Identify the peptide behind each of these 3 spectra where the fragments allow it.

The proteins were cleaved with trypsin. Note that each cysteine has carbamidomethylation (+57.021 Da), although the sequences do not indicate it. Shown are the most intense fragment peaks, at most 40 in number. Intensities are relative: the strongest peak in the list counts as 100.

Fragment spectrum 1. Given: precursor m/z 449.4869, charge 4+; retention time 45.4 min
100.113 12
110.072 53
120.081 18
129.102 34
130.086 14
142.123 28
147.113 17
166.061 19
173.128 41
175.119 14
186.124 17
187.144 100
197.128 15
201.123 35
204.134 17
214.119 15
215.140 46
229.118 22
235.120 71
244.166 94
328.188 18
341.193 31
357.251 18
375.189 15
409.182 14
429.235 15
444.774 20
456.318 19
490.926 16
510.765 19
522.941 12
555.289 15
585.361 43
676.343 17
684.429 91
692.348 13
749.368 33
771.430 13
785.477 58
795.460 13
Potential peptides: {"(fo)-SLPHVNVGTIGHVDHGK": "70%", "S(fo)LPHVNVGTIGHVDHGK": "5%"}
The doubt is over which residue is modified.
Precursor neutral mass: 1793.918 Da
Matched peaks (first sequence): y1 (147.11), y2 (204.13), y3 (341.19), y5 (555.29), y6 (692.35), y7 (749.37), y7++ (375.19), y10++ (510.77), y15+++ (522.94), b2 (229.12), b6 (676.34), y1-H2O (129.10), y1-NH3 (130.09), y2-H2O (186.12), a2 (201.12), internal GHVD (409.18), H immonium (110.07)

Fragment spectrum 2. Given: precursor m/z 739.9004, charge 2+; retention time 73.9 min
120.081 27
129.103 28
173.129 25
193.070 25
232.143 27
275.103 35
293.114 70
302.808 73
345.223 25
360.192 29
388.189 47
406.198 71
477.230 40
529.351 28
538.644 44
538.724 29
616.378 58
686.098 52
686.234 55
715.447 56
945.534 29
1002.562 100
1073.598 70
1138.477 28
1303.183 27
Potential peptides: {"(fo)-YTLAGTEVSALLGR": "90%"}
Modified residues: formylation on the N-terminus | Precursor error: +5.8 ppm | Precursor neutral mass: 1477.786 Da
Matched peaks: y2 (232.14), y3 (345.22), y5 (529.35), y6 (616.38), y7 (715.45), y9 (945.53), y10 (1002.56), y11 (1073.60), b2 (293.11), b3 (406.20), b4 (477.23), b2-H2O (275.10), b3-H2O (388.19)

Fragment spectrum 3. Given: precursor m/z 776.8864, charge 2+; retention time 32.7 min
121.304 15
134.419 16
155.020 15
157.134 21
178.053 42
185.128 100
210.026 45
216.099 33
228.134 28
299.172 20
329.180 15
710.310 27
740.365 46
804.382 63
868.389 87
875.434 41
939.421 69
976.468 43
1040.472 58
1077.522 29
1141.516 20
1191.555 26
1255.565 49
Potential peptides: {"IAINTTAGTASEM(ox)TR": "99%"}
Modified residues: oxidation on M13 | Precursor error: +1.3 ppm | Precursor neutral mass: 1551.758 Da
Matched peaks: y6 (710.31), y8 (868.39), y9 (939.42), y10 (1040.47), y11 (1141.52), y12 (1255.57), b2 (185.13), y8-CH4SO (804.38), y10-CH4SO (976.47), y11-CH4SO (1077.52), y12-CH4SO (1191.56), a2 (157.13), internal NT (216.10), internal IN (228.13), internal AIN (299.17), internal INT (329.18)